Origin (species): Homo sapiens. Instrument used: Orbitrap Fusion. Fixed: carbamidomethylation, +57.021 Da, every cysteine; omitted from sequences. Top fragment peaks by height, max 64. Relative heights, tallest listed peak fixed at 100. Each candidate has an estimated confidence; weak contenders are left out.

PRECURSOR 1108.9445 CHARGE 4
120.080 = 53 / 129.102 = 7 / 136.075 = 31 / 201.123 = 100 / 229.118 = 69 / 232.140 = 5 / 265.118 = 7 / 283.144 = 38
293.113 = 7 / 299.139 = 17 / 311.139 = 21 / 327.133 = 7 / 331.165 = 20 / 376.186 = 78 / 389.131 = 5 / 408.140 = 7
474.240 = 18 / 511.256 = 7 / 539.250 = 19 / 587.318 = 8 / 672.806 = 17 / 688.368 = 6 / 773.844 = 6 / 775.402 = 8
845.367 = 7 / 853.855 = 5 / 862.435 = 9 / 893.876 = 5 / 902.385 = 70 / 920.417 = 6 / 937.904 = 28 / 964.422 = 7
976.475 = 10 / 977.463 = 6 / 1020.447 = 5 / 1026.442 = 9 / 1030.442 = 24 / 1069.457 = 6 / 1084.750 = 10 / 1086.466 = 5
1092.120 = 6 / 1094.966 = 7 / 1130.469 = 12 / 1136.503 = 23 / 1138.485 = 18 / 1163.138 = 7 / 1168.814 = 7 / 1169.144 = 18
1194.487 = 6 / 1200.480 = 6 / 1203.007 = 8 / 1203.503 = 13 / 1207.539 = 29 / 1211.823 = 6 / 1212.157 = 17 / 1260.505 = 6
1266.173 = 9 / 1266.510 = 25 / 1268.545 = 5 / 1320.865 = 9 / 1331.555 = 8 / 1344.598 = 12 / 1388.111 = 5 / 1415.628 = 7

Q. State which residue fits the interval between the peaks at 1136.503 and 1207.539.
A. The residue matching the gap of 71.036 is alanine (A), residue mass 71.037.

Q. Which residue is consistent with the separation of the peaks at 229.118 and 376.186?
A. The gap equals 147.068 and corresponds to phenylalanine (F), which has a residue mass of 147.068.

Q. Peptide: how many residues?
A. 39 residues in total.

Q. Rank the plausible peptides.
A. DIFYYEDDS[Phospho]EGEDIEKESEGQAPCMAHACNSSTLGGQGR [95%]

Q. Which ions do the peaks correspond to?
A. {"232.14": "y2", "474.24": "y5", "587.32": "y6", "688.37": "y7", "775.40": "y8", "862.44": "y9", "976.48": "y10", "1136.50": "y11", "1207.54": "y12", "1344.60": "y13", "672.81": "y13(2+)", "1415.63": "y14", "773.84": "y15(2+)", "853.86": "y16(2+)", "902.39": "y17(2+)", "937.90": "y18(2+)", "1030.44": "y20(2+)", "1094.97": "y21(2+)", "1138.49": "y22(2+)", "1203.01": "y23(2+)", "1331.56": "y25(2+)", "1388.11": "y26(2+)", "1163.14": "y32(3+)", "229.12": "b2", "376.19": "b3", "539.25": "b4", "893.88": "y17-NH3(2+)", "1086.47": "y21-NH3(2+)", "1194.49": "y23-NH3(2+)", "1266.51": "b22-H3PO4(2+)", "201.12": "a2", "511.26": "a4", "265.12": "internal YE-CO", "283.14": "internal FY-CO", "293.11": "internal YE", "299.14": "internal YY-CO", "311.14": "internal FY", "327.13": "internal YY", "389.13": "internal PCM", "408.14": "internal YED", "120.08": "imm. F", "136.08": "imm. Y", "977.46": "y10 13C", "1203.50": "y23(2+) 13C"}

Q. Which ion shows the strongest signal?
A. The ion at m/z 201.123 is a2, corresponding to the first 2 residues (DI), charge 1+, minus CO.

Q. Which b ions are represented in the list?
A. b2, b3 and b4.

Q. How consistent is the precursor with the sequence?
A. Calculated m/z 1108.9452 implies an error of -0.6 ppm.